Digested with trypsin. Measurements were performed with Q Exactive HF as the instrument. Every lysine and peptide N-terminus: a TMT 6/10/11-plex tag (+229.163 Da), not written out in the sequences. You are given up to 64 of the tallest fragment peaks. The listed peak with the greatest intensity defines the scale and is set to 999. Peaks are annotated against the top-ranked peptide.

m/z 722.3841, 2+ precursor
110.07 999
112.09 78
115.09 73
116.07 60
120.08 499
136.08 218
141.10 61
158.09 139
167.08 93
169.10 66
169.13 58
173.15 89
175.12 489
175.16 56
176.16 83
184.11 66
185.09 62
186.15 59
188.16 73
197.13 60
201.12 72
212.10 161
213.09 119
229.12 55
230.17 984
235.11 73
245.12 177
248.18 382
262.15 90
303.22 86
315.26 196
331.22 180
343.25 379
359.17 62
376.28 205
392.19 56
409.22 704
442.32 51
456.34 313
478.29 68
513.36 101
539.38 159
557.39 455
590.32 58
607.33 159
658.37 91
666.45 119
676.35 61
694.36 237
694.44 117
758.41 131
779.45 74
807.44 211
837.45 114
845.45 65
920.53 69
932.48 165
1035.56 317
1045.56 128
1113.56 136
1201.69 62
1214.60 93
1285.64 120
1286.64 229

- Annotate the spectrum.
  175.12	y1
262.15	y2
409.22	y3
837.45	y7
1113.56	y9
331.22	b1
478.29	b2
607.33	b3
694.36	b4
807.44	b5
920.53	b6
1035.56	b7
158.09	y1-NH3
245.12	y2-NH3
392.19	y3-NH3
676.35	b4-H2O
303.22	a1
779.45	a5
112.09	Imm-R-NH3
120.08	Imm-F
230.17	intact tag

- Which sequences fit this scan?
  #1 TFESLIDFSR (secure, 99%)

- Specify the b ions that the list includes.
  b1, b2, b3, b4, b5, b6 and b7.

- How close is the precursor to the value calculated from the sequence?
  Referenced to the computed m/z of 722.3877, the error is -5.0 ppm.